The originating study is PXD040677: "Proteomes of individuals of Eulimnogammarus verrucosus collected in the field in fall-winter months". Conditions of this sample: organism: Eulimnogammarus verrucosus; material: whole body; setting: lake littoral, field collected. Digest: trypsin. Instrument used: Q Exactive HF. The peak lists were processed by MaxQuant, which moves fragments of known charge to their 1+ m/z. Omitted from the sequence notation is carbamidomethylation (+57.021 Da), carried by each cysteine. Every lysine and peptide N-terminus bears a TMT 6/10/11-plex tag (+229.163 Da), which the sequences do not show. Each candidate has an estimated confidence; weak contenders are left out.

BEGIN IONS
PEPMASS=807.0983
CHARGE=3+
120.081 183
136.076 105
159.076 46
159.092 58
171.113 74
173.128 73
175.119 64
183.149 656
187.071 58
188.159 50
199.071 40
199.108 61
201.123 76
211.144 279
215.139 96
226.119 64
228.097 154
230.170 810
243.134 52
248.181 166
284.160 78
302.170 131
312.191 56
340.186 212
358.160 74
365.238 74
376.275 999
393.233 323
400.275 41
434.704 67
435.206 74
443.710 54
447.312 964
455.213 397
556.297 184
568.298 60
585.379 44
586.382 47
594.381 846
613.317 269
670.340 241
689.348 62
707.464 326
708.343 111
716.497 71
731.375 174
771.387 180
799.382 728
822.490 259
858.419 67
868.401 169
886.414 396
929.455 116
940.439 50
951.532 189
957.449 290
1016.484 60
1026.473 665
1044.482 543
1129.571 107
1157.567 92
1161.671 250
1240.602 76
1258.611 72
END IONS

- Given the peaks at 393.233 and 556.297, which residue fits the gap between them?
  The gap comes to 163.064. The residue that fits is tyrosine (Y), residue mass 163.063.

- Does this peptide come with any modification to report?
  Modifications to report: none.

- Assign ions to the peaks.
  y1 +K at 376.275 | y2 +A at 447.312 | y3 +F at 594.381 | y4 +L at 707.464 | y5 +D at 822.490 | y6 +E at 951.532 | y8 +PL at 1161.671 | b1 +Y at 393.233 | b2 +Y at 556.297 | b3 +G at 613.317 | b4 +G at 670.340 | b5 +E at 799.382 | b6 +S at 886.414 | b7 +A at 957.449 | b8 +S at 1044.482 | b9 +I at 1157.567 | b10 +T at 1258.611 | b6-H2O at 868.401 | b8-H2O at 1026.473 | b10-H2O at 1240.602 | a1 at 365.238 | a5 at 771.387 | a6 at 858.419 | a7 at 929.455 | a8 at 1016.484 | a9 at 1129.571 | internal-SA at 159.076 | internal-TP-CO at 171.113 | internal-SI-CO at 173.128 | internal-PL-CO at 183.149 | internal-GE at 187.071 | internal-TP at 199.108 | internal-SI at 201.123 | internal-PL at 211.144 | internal-IT at 215.139 | internal-LE at 243.134 | internal-SIT-H2O at 284.160 | internal-SIT at 302.170 | internal-ITP at 312.191 | internal-PLE at 340.186 | internal-LED at 358.160 | internal-PLED at 455.213 | internal-PLEDL at 568.298 | immonium F at 120.081 | immonium Y at 136.076 | intact tag at 230.170

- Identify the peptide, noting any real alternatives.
  YYGGESASITPLEDLFAK
Est. probability: 99%

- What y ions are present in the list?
  y1, y2, y3, y4, y5, y6 and y8.